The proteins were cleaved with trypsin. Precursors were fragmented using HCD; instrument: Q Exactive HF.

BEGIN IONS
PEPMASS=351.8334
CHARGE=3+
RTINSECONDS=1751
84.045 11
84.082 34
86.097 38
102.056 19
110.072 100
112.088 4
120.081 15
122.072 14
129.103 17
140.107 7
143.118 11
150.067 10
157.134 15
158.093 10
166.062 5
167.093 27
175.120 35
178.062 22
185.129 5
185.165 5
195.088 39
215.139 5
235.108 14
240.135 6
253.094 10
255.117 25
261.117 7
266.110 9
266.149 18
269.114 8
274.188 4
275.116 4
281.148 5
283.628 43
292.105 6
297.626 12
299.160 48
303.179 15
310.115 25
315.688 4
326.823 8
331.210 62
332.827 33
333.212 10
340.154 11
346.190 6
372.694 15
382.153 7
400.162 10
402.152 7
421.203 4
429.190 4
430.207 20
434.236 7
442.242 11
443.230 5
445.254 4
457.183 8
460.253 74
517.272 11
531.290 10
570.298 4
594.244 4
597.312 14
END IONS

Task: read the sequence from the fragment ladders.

With m/z 351.8334 and charge 3+, the precursor has a neutral mass of 1052.478 Da.

y ions in order from the C-terminus, measured from water plus a proton (19.018):
y1 175.120: +156.102 = R
y2 274.188: +99.068 = V
y3 331.210: +57.022 = G
y4 460.253: +129.043 = E
y5 597.312: +137.059 = H
MH+ minus the last y ion: 456.17 = residues left unassigned

Beginning at a proton (1.007), read the b ions from the N-terminus:
b2 195.088: +194.081 = perhaps G + H (order unknown)
b3 310.115: +115.027 = D
b4 457.183: +147.068 = F
b5 594.244: +137.061 = H

Putting the steps together: [194.081]DFHEGVR. This is not a full sequence.

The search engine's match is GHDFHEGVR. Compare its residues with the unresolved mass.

194.081: GH, 194.080 by calculation
Total: 1052.479 Da calculated, 1052.478 Da from the precursor.

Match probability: 99%
Peak annotations:
imm. E-H2O	84.045
imm. E	102.056
imm. H	110.072
imm. R-NH3	112.088
imm. F	120.081
y1-NH3	158.093
a2	167.093
y1	175.120
b2	195.088
internal-HD	253.094
y2	274.188
b3-H2O	292.105
b5^2	297.626
y5^2	299.160
b3	310.115
y3	331.210
y8^3	332.827
y6^2	372.694
internal-HDF	400.162
y7-H2O^2	421.203
a4	429.190
y7^2	430.207
y4-H2O	442.242
y4-NH3	443.230
b4	457.183
y4	460.253
b5	594.244
y5	597.312